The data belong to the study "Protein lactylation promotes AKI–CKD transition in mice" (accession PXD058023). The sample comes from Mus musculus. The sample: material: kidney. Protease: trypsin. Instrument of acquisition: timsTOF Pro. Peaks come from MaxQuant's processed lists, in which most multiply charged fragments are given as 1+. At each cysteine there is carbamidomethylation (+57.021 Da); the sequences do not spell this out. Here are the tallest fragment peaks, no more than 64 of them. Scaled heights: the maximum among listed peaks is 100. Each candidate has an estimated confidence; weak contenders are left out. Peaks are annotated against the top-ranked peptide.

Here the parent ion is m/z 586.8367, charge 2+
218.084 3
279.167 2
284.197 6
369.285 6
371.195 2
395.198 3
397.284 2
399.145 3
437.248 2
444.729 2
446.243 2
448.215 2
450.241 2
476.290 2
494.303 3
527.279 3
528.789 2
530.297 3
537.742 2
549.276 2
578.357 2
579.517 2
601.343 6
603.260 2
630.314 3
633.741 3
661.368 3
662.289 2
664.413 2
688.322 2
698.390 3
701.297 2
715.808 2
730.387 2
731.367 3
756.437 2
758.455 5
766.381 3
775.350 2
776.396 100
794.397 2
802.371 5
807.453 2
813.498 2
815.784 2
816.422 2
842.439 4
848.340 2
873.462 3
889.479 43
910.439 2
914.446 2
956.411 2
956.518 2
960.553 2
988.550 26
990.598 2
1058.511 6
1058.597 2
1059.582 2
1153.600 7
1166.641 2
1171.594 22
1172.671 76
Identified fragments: 284.197 (b3), 369.285 (a4), 397.284 (b4), 494.303 (b5-H2O), 530.297 (y8++), 661.368 (y4), 698.390 (b6), 776.396 (y5), 889.479 (y6), 988.550 (y7), 1059.582 (y8), 1172.671 (precursor)
Proposed peptides:
* LAVLDWNK[+86.0368]K - 0.55
* LAVLDWNKK[+86.0368] - 0.30
These differ only in where the modification sits.
Neutral mass: 1171.659 Da